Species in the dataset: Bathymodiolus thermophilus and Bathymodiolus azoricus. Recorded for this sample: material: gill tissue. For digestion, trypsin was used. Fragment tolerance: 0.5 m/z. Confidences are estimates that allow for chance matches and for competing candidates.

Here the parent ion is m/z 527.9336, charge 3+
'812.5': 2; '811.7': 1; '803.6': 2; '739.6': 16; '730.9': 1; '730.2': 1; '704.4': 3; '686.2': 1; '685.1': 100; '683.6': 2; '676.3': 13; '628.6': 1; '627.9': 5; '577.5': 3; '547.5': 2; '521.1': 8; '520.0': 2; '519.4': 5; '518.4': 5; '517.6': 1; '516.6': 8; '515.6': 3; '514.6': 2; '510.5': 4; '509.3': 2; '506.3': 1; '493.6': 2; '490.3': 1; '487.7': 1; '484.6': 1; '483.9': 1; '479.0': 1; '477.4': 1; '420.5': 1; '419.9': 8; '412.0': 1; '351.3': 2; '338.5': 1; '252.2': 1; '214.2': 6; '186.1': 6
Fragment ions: y8++ at 419.9; y10++ +SD at 521.1; y11++ +L at 577.5; y12++ +T at 627.9; y13++ +N at 685.1; b2 +NV at 214.2; b9++ at 518.4; b9-H2O++ at 509.3; a2 at 186.1; y13-H2O++ or y13-NH3++ at 676.3
Peptide call: NVNTLSDYKGASNAK
How sure: very strong, 99%
Mods: none; Molecular formula: C66H108N20O25; Calculated monoisotopic mass: 1580.7794 Da; Mass error: -0.3 ppm; Cleavages seen: 6 of 14; Precursor neutral mass: 1580.779 Da; Order taken from the database: N1-V2, S6-D7, Y8-K9, G10-K15